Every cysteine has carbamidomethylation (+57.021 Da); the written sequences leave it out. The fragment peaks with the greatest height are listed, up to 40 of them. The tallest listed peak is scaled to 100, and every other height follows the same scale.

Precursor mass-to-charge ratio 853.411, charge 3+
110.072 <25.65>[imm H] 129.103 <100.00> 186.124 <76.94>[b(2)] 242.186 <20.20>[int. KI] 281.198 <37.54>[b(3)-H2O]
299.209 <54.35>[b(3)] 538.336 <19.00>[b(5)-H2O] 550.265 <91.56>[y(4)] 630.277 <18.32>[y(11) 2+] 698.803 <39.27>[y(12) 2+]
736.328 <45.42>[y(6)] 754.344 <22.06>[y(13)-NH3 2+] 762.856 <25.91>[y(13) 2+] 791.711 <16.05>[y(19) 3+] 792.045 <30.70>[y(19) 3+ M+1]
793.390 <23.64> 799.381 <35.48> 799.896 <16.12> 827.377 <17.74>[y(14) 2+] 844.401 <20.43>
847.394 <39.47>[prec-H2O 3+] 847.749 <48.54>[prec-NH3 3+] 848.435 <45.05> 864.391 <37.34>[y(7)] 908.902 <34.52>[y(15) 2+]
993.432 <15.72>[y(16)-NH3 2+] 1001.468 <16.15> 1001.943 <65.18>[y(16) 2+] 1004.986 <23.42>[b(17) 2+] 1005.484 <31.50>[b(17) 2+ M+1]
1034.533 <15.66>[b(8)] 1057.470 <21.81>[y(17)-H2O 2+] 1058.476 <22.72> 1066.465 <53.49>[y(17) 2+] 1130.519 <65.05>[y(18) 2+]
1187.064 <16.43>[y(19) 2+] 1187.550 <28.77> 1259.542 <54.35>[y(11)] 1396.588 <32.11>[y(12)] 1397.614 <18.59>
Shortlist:
- GKIKEWYEKHGNSHQGEPRDY (prob. 99%)
Modifications: none
Formula: C113H164N34O35
Backbone bonds with an ion: 12 of 20
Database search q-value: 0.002
Protein: Keratin, type I cytoskeletal 10 (KRT10, P13645)
Residues: 176-196
Organism: Homo sapiens
Measured neutral mass: 2557.211 Da

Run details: The sample under study is from Homo sapiens. Experimental condition: material: sperm; extract: acid-extracted protamines, gel bands of protamine 1 and 2. Protein cleavage by chymotrypsin. MS instrument: Orbitrap Fusion Lumos.